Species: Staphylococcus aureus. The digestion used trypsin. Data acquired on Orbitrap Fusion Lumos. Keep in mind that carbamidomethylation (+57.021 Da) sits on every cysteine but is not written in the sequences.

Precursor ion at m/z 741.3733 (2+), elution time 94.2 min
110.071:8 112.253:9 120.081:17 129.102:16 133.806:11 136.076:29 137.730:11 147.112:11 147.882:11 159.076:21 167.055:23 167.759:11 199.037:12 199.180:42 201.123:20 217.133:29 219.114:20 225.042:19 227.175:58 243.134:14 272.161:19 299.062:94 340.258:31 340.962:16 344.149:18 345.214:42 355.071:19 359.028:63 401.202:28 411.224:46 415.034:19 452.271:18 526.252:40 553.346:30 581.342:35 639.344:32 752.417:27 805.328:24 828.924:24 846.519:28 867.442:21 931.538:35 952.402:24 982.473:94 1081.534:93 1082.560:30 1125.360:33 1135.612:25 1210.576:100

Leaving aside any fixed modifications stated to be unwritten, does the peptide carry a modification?
No reportable modification.

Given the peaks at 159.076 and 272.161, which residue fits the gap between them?
With a residue mass of 113.084, leucine or isoleucine (L/I) matches the gap of 113.085.

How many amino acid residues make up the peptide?
Residues: 13.

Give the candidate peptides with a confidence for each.
TGIEVDDLIDYTK 0.99

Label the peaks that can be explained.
[(129.102, "y1-18"), (136.076, "imm Y"), (147.112, "y1"), (159.076, "b2"), (272.161, "b3"), (401.202, "b4"), (411.224, "y3"), (526.252, "y4"), (639.344, "y5"), (752.417, "y6"), (867.442, "y7"), (982.473, "y8"), (1081.534, "y9"), (1210.576, "y10")]

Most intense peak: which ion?
The ion y10 gives the peak at m/z 1210.576; it corresponds to the last 10 residues (EVDDLIDYTK), charge 1+.

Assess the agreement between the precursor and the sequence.
Referenced to the computed m/z of 741.3721, the error is +1.6 ppm.

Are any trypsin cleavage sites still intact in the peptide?
No site was missed.

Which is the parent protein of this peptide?
Phenylalanine--tRNA ligase beta subunit (pheT, Q9AGR3), residues 28 to 40 (not unique: other genes encoding it, 2).